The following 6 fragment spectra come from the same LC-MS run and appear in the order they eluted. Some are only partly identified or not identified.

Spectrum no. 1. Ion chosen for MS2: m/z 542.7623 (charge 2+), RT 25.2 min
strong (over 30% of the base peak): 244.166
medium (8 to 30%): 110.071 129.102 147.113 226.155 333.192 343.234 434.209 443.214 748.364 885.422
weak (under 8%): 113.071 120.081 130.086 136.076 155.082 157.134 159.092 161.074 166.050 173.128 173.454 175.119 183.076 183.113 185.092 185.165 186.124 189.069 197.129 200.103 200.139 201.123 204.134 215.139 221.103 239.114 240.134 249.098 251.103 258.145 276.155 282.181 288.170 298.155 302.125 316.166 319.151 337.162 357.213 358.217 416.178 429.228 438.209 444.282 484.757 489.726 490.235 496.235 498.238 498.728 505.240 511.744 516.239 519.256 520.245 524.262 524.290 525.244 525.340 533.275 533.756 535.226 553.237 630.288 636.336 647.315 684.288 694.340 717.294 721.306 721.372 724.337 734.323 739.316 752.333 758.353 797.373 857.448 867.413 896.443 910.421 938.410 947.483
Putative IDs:
- AQHTQGEWK (99%)
Theoretical neutral mass: 1083.5098 Da
Mass error: +0.3 ppm
Backbone bonds with an ion: 6 of 8
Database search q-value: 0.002
Organism: Sulfurospirillum multivorans
Residues whose order the peaks leave open: A1-Q2, G6-E7
What each peak is: 110.071 imm(H) | 129.102 y(1)-18 | 130.086 y(1)-17 | 147.113 y(1) | 159.092 imm(W) | 183.076 b(2)-17 | 200.103 b(2) | 316.166 y(2)-17 | 319.151 b(3)-18 | 333.192 y(2) | 337.162 b(3) | 416.178 TQGE internal | 434.209 y(7)-18(2+) | 438.209 b(4) | 443.214 y(7)(2+) | 498.238 y(8)-18(2+) | 498.728 y(8)-17(2+) | 519.256 y(4) | 533.756 p-18(2+) | 630.288 y(5)-17 | 647.315 y(5) | 724.337 a(7) | 734.323 b(7)-18 | 748.364 y(6) | 752.333 b(7) | 867.413 y(7)-18 | 885.422 y(7) | 910.421 a(8) | 938.410 b(8)

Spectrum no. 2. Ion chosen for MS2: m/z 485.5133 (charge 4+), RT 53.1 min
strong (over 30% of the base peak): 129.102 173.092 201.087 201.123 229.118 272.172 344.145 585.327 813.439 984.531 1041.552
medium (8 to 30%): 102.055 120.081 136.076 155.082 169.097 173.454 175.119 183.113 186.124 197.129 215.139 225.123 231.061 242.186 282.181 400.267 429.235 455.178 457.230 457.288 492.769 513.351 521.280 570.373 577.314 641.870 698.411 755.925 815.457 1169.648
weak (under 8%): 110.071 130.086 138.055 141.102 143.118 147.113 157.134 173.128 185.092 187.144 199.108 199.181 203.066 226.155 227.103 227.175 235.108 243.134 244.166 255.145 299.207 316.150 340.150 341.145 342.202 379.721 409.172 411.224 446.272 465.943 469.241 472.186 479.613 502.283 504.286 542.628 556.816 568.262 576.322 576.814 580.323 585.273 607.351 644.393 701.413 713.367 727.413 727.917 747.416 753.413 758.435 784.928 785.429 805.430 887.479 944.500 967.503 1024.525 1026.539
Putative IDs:
- AELDDIIK[+57.0215]PENMIKPR (50%)
- AELDDIIKPENMIK[+57.0215]PR (10%)
- AELDDIIKPE[+57.0215]NMIKPR (10%)
What each peak is (top candidate): 102.055 imm(E) | 173.092 a(2) | 175.119 y(1) | 201.087 b(2) | 255.145 y(2)-17 | 272.172 y(2) | 341.145 PEN internal | 342.202 DII internal | 344.145 LDD internal | 379.721 y(6)(2+) | 400.267 y(3) | 457.230 LDDI internal | 465.943 y(11)(3+) | 472.186 PENM internal | 492.769 y(8)(2+) | 504.286 y(12)(3+) | 513.351 y(4) | 542.628 y(13)(3+) | 576.322 y(9)-18(2+) | 576.814 y(9)-17(2+) | 580.323 y(14)(3+) | 585.273 PENMI internal | 585.327 y(9)(2+) | 641.870 y(10)(2+) | 644.393 y(5) | 698.411 y(11)(2+) | 713.367 PENMIK internal | 747.416 y(12)-17(2+) | 755.925 y(12)(2+) | 758.435 y(6) | 813.439 y(13)(2+) | 887.479 y(7) | 967.503 y(8)-17 | 984.531 y(8) | 1169.648 y(9)

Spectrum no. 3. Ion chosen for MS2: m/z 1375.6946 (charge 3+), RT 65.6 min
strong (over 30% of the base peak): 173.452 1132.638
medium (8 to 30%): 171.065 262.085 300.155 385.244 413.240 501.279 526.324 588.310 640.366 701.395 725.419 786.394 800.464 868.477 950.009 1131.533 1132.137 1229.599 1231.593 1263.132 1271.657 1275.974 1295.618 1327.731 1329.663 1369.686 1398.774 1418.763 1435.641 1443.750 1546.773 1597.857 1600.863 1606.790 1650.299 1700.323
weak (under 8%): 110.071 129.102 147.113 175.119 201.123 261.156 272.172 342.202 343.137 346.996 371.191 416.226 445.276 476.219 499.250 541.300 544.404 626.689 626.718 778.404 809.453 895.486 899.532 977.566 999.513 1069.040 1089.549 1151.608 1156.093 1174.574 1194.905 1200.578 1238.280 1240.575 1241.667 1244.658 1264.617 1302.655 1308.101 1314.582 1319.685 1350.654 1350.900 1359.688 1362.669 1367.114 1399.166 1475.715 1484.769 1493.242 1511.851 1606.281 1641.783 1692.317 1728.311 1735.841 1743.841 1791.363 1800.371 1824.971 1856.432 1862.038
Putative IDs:
- ALDILQATSPEGSHTQISSSSDYHSIANSNIVVITAGSPR at M+1 (90%)
Theoretical neutral mass: 4123.0458 Da
Backbone bonds with an ion: 19 of 39
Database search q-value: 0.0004
Organism: Sulfurospirillum multivorans
Residues whose order the peaks leave open: A1-D3, T8-S9, P10-E11, G12-D22, H24-S25, N28-I31, T35-A36, G37-S38
What each peak is: 110.071 imm(H) | 175.119 y(1) | 272.172 y(2) | 300.155 b(3) | 342.202 LDI internal | 385.244 a(4) | 413.240 b(4) | 416.226 y(4) | 526.324 b(5) | 588.310 y(6) | 701.395 y(7) | 725.419 b(7) | 800.464 y(8) | 868.477 y(17)(2+) | 895.486 b(9)-18 | 899.532 y(9) | 950.009 y(18)(2+) | 1327.731 y(13) | 1369.686 p-17(3+) | 1398.774 y(14) | 1399.166 b(27)(2+) | 1493.242 y(29)(2+) | 1511.851 y(15) | 1606.281 y(31)(2+) | 1606.790 y(31)(2+) iso1 | 1700.323 y(33)(2+) | 1735.841 y(34)(2+) | 1791.363 y(35)-17(2+)

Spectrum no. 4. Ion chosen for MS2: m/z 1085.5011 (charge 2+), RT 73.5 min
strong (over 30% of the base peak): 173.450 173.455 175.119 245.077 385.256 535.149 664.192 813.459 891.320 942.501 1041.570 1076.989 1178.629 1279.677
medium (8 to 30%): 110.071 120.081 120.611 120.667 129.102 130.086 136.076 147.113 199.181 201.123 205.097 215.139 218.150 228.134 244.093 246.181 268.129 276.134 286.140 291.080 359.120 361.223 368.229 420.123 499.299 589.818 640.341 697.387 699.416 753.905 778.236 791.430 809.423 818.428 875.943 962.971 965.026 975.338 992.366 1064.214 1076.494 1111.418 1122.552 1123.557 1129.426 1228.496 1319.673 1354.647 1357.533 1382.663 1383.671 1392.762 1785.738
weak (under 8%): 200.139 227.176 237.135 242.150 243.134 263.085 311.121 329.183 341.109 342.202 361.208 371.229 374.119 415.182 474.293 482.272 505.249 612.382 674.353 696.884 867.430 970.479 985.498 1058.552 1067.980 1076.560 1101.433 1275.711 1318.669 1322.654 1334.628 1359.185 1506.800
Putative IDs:
- C[+39.9949]FEDENITHVENSINPLR (75%)
What each peak is: 110.071 imm(H) | 120.081 imm(F) | 175.119 y(1) | 200.139 NI-28 internal | 201.123 SI internal | 215.139 IT internal | 228.134 NI internal | 237.135 HV internal | 244.093 EN internal | 245.077 ED internal | 263.085 a(2) | 291.080 b(2) | 329.183 NIT internal | 341.109 DEN-18 internal | 359.120 DEN internal | 368.229 y(3)-17 | 374.119 EDE internal | 385.256 y(3) | 420.123 b(3) | 482.272 y(4)-17 | 499.299 y(4) | 535.149 b(4) | 589.818 y(10)(2+) | 612.382 y(5) | 640.341 y(11)(2+) | 664.192 b(5) | 696.884 y(12)(2+) | 697.387 y(12)(2+) iso1 | 699.416 y(6) | 753.905 y(13)(2+) | 778.236 b(6) | 809.423 y(14)-18(2+) | 813.459 y(7) | 818.428 y(14)(2+) | 867.430 y(15)-17(2+) | 875.943 y(15)(2+) | 891.320 b(7) | 942.501 y(8) | 975.338 b(8)-17 | 992.366 b(8) | 1041.570 y(9) | 1076.494 p-18(2+) | 1076.989 p-17(2+) | 1101.433 a(9) | 1111.418 b(9)-18 | 1129.426 b(9) | 1178.629 y(10) | 1228.496 b(10) | 1279.677 y(11) | 1357.533 b(11) | 1392.762 y(12) | 1506.800 y(13) | 1785.738 b(15)

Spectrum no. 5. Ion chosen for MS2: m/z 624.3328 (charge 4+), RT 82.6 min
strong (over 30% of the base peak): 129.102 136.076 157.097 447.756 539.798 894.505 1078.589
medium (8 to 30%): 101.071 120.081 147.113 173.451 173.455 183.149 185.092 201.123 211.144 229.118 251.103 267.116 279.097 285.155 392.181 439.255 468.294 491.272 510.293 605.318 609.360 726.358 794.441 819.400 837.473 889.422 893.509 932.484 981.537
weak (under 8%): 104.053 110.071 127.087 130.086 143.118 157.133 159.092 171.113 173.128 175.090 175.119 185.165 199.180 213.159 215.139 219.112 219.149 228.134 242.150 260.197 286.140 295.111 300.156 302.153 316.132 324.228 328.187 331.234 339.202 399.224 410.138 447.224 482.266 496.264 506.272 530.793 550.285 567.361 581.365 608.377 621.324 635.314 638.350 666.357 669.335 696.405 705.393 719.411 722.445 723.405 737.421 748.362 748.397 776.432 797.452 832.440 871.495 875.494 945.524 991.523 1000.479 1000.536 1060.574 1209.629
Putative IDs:
- GVQPLLDAVIDYMPSPTEVHAIK at M+1 (99%)
Theoretical neutral mass: 2492.2985 Da
Backbone bonds with an ion: 17 of 22
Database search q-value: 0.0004
Organism: Sulfurospirillum multivorans
Residues whose order the peaks leave open: G1-V2, P4-L6, I10-Y12
What each peak is: 101.071 imm(Q) | 104.053 imm(M) | 110.071 imm(H) | 129.102 a(2) | 130.086 y(1)-17 | 136.076 imm(Y) | 143.118 AV-28 internal | 147.113 y(1) | 157.097 b(2) | 171.113 AV internal | 183.149 PL-28 internal | 185.092 PS internal | 185.165 VI-28 internal | 201.123 LD-28 internal | 211.144 PL internal | 213.159 VI internal | 228.134 VQ internal | 229.118 LD internal | 251.103 DY-28 internal | 260.197 y(2) | 267.116 YM-28 internal | 279.097 DY internal | 285.155 b(3) | 286.140 DAV internal | 295.111 YM internal | 300.156 LDA internal | 316.132 MPS internal | 324.228 PLL internal | 328.187 VID internal | 331.234 y(3) | 339.202 QPL internal | 392.181 IDY internal | 399.224 LDAV internal | 410.138 DYM internal | 439.255 PLLD internal | 447.756 y(8)(2+) | 468.294 y(4) | 482.266 y(9)-18(2+) | 491.272 y(9)(2+) | 510.293 PLLDA internal | 530.793 y(10)-18(2+) | 539.798 y(10)(2+) | 567.361 y(5) | 605.318 y(11)(2+) | 608.377 b(6) | 609.360 PLLDAV internal | 635.314 PTEVHA internal | 696.405 y(6) | 705.393 b(7)-18 | 723.405 b(7) | 776.432 b(8)-18 | 794.441 b(8) | 797.452 y(7) | 875.494 b(9)-18 | 893.509 b(9) | 894.505 y(8) | 981.537 y(9) | 1060.574 y(10)-18 | 1078.589 y(10) | 1209.629 y(11)

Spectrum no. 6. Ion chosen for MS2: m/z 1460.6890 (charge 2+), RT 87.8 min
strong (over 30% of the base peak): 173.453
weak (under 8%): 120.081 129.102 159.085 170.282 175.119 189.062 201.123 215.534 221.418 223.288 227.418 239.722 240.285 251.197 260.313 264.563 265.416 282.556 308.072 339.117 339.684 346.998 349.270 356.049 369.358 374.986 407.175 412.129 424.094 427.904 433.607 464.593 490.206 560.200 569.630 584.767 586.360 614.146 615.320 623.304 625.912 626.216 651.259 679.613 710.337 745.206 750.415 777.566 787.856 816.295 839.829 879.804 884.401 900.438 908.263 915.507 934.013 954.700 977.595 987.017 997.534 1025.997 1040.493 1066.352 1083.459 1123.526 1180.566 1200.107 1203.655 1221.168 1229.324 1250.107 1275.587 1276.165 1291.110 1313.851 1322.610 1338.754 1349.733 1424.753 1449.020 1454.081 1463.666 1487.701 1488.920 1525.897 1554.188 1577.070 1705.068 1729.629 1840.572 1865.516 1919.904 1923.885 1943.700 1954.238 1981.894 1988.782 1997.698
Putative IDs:
- GMAFFNFQGTELLTSYAGVSSSPSYEK at M+2 (60%)
What each peak is: 120.081 imm(F) | 129.102 y(1)-18 | 407.175 b(4) | 623.304 y(5) | 651.259 b(6)-17 | 710.337 y(6) | 884.401 y(8) | 900.438 y(17)-18(2+) | 1040.493 y(10)

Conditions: Species listed for the study: Sulfurospirillum multivorans and Sulfurospirillum cavolei NBRC 109482. The sample: material: cells; extract: crude extract, short SDS gel cleanup. The proteins had been digested by trypsin. Instrument: Orbitrap Fusion (fragmentation by HCD).